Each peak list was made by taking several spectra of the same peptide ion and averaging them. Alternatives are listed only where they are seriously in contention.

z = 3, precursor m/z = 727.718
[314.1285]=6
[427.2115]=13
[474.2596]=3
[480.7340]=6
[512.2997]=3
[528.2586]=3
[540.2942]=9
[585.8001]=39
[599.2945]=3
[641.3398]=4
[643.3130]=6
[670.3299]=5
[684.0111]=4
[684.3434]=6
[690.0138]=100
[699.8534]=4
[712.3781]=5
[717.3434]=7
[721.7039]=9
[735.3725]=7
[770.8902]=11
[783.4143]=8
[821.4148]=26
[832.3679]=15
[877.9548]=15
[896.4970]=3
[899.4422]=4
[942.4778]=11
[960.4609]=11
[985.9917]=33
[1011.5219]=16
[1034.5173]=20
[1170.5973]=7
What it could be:
#1 IPSEITAALDPIKDNEEAVR (0.99)
Modified residues: none
Elemental formula: C94H157N25O34
Protein match: Methylenetetrahydrofolate reductase (NADH) 1 (Q9SE94)
Location: 241-260
Organism: Zea mays
Ion assignments: 474.2596: y4, 717.3434: y6 +NE, 832.3679: y7 +D, 960.4609: y8 +K, 480.7340: y8(2+), 1170.5973: y10 +PI, 585.8001: y10(2+), 643.3130: y11(2+) +D, 699.8534: y12(2+) +L, 735.3725: y13(2+) +A, 770.8902: y14(2+) +A, 821.4148: y15(2+) +T, 877.9548: y16(2+) +I, 942.4778: y17(2+) +E, 985.9917: y18(2+) +S, 1034.5173: y19(2+) +P, 690.0138: y19(3+), 427.2115: b4, 540.2942: b5 +I, 641.3398: b6 +T, 712.3781: b7 +A, 783.4143: b8 +A, 896.4970: b9 +L, 1011.5219: b10 +D, 512.2997: a5, 721.7039: prec-H2O(3+), 314.1285: int PSE, 528.2586: int PSEIT, 599.2945: int PSEITA

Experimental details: Derived from Zea mays. Which fragmentation method? CID.